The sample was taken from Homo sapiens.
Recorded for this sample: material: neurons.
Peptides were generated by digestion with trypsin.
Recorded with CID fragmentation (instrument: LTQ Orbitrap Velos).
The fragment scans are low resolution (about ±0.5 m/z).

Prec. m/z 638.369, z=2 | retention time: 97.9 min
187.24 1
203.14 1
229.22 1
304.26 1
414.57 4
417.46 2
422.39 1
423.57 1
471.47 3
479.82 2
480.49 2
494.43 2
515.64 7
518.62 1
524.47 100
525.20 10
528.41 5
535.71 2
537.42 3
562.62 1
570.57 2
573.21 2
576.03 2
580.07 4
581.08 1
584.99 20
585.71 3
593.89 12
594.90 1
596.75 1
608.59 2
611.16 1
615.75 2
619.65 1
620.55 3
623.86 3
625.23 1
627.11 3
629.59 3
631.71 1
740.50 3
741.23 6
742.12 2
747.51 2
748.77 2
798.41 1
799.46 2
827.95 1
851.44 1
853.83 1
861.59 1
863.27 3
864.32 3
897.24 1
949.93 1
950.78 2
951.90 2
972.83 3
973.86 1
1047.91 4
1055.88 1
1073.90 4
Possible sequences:
1. DLPPSVHLLTLA (near certain, 99%)
Modified residues: none
Backbone bonds with an ion: 5 of 11
Measured neutral mass: 1274.723 Da
Marked peaks: y10^2+ at 524.47; b11-H2O^2+ at 584.99; b11^2+ at 593.89; b10 at 1073.90; y10 at 1047.91; p-H2O^2+ at 629.59; b9 at 972.83; y4 at 417.46; b9 isotope at 973.86